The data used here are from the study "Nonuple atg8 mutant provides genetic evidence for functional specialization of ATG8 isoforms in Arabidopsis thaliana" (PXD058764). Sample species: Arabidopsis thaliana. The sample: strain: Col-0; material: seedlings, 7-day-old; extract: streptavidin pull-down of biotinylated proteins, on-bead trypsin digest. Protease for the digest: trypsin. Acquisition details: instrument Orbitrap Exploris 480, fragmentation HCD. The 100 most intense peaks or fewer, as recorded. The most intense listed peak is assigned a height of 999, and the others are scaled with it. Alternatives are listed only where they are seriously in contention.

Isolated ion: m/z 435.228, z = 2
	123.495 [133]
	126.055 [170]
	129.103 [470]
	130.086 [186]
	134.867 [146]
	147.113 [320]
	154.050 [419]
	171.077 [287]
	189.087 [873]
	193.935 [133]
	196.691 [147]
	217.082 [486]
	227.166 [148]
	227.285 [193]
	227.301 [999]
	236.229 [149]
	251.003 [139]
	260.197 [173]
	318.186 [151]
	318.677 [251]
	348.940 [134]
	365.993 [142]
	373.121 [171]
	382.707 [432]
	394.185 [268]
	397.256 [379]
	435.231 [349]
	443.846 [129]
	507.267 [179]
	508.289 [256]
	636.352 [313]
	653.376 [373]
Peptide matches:
1) SEQQHLK (prob. 95%)
Modifications: none | Chemical formula: C36H60N12O13 | Share of listed intensity explained: 58% | Backbone bonds with an ion: 4 of 6 | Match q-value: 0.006 | Precursor neutral mass: 868.441 Da | Residues the ladder does not order: S1-E2
Ion assignments:
- 147.11: y1
- 260.20: y2
- 397.26: y3
- 653.38: y5
- 217.08: b2
- 129.10: y1-H2O
- 130.09: y1-NH3
- 508.29: y4-NH3
- 636.35: y5-NH3
- 318.68: y5-NH3 2+
- 382.71: y6-H2O 2+
- 189.09: a2
- 435.23: parent 2+
- 394.19: int QQH
- 507.27: int QQHL